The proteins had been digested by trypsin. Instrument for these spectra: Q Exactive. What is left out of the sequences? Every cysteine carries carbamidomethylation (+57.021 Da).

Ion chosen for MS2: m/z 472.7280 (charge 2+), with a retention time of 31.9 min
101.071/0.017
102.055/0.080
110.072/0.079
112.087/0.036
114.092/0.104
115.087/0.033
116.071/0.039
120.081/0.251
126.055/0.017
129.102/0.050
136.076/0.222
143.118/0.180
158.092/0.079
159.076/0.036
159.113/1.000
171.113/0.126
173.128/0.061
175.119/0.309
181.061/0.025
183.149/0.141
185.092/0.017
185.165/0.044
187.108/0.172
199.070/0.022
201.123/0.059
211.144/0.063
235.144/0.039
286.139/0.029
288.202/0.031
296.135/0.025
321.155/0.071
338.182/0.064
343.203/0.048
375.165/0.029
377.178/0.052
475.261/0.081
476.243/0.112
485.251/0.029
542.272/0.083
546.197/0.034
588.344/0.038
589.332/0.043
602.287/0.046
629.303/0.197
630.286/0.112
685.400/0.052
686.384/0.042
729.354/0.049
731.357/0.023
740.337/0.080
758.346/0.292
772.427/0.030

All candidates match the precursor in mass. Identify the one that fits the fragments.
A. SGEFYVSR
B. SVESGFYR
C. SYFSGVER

The answer is B, SVESGFYR.

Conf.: 99%
Assigned peaks: 175.119 = y1, 338.182 = y2, 485.251 = y3, 542.272 = y4, 629.303 = y5, 758.346 = y6, 187.108 = b2, 158.092 = y1-NH3, 321.155 = y2-NH3, 740.337 = y6-H2O, 159.113 = a2, 102.055 = imm E, 112.087 = imm R-NH3, 120.081 = imm F, 136.076 = imm Y